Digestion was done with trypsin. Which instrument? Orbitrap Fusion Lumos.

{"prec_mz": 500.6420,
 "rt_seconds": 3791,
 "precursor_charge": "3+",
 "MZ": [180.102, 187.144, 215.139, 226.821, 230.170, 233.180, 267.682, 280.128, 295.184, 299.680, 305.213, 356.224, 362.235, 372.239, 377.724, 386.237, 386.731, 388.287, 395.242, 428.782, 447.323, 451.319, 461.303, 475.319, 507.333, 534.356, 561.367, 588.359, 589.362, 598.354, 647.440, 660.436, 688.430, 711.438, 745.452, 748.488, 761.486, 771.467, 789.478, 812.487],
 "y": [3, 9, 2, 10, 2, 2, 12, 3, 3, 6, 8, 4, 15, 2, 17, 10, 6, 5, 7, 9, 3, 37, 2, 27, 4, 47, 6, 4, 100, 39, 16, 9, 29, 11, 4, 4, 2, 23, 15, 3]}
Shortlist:
#1 (tmtpro)-GLNVTIM(ox)K(tmtpro) - 99%
Chemical formula: C54[13C]14H120N12[15N]4O18S
Calculated monoisotopic mass: 1498.9038 Da
Order taken from the database: none
Fragment matches:
451.32,y1 +K(tmtpro)
598.35,y2 +M(ox)
299.68,y2^2
711.44,y3 +I
356.22,y3^2
812.49,y4 +T
362.24,b1 +(tmtpro)-G
475.32,b2 +L
589.36,b3 +N
688.43,b4 +V
789.48,b5 +T
534.36,y2-CH4SO
267.68,y2-CH4SO^2
647.44,y3-CH4SO
748.49,y4-CH4SO
771.47,b5-H2O
447.32,a2
561.37,a3
660.44,a4
761.49,a5
187.14,int. TI-CO
215.14,int. TI
305.21,whole tag